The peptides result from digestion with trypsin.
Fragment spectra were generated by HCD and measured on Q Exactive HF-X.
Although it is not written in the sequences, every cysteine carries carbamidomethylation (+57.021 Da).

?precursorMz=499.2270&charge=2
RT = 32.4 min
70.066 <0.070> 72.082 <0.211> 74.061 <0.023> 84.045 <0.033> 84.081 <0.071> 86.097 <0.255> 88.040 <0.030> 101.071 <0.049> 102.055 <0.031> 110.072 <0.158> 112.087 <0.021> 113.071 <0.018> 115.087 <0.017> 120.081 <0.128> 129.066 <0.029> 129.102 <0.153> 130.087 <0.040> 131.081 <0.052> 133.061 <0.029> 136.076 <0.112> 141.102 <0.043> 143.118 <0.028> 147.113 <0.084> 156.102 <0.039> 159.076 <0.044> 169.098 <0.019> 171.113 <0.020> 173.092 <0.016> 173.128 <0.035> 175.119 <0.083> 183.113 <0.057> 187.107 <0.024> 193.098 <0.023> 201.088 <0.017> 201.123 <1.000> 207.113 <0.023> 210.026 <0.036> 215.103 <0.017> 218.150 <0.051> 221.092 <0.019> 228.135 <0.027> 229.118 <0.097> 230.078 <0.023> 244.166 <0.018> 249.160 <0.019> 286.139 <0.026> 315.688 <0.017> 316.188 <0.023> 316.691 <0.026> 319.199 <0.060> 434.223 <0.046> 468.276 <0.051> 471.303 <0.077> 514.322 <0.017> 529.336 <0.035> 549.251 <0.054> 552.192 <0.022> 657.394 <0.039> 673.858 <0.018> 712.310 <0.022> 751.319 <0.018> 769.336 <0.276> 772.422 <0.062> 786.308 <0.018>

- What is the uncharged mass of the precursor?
  996.439 Da, found by subtracting 1.00728 from the m/z and multiplying the difference by 2.

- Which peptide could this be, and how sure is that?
  - DIGYDDTAK [99%]

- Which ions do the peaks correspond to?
  - y1, 147.113
- y2, 218.150
- y3, 319.199
- y4, 434.223
- y5, 549.251
- y6, 712.310
- y7, 769.336
- b2, 229.118
- b3, 286.139
- y1-H2O, 129.102
- y1-NH3, 130.087
- y7-H2O, 751.319
- a1, 88.040
- a2, 201.123
- internal-IG-CO, 143.118
- internal-IG, 171.113
- internal-TA, 173.092
- internal-GY-CO, 193.098
- internal-GY, 221.092
- imm. T, 74.061
- imm. K-NH3, 84.081
- imm. L/I, 86.097
- imm. Y, 136.076

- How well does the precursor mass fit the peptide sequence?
  Expected m/z 499.2273; deviation -0.6 ppm.

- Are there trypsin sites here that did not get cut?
  Zero missed sites.

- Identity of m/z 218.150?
  The signal at m/z 218.150 is annotated y2: the last 2 residues (AK), charge 1+.